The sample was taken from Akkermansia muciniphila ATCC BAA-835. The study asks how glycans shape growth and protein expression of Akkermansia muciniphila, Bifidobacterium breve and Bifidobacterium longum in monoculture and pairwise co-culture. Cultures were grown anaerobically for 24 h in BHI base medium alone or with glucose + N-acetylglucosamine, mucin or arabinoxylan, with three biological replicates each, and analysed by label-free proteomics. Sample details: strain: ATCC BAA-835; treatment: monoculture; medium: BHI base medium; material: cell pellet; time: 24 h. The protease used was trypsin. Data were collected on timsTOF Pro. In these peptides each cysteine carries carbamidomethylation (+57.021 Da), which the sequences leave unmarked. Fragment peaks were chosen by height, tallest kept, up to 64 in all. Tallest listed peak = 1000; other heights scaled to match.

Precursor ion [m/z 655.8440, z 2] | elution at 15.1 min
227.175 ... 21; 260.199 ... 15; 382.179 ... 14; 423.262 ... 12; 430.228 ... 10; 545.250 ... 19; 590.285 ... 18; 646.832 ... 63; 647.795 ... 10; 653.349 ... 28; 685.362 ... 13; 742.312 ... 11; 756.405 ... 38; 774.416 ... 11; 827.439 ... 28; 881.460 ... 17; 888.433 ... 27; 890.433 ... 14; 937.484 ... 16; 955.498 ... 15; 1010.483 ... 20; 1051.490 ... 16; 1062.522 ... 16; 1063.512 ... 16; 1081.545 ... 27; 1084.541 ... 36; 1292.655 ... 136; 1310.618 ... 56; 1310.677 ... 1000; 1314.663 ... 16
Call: KTAEDLTEYLK
How sure: 0.90
Chemical formula: C58H95N13O21; Theoretical neutral mass: 1309.6765 Da; Precursor error: -2.4 ppm; Matched intensity: 72%; Bond coverage: 6 of 10; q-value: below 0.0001; Protein match: UvrABC system protein B (uvrB, B2ULI9); Precursor neutral mass: 1309.673 Da
Matched peaks: y2 at 260.199; y3 at 423.262; b4 at 430.228; b5 at 545.250; precursor-H2O++ at 646.832; y5 at 653.349; y7 at 881.460; b8 at 888.433; b9 at 1051.490; y9-H2O at 1063.512; y9 at 1081.545; precursor at 1310.677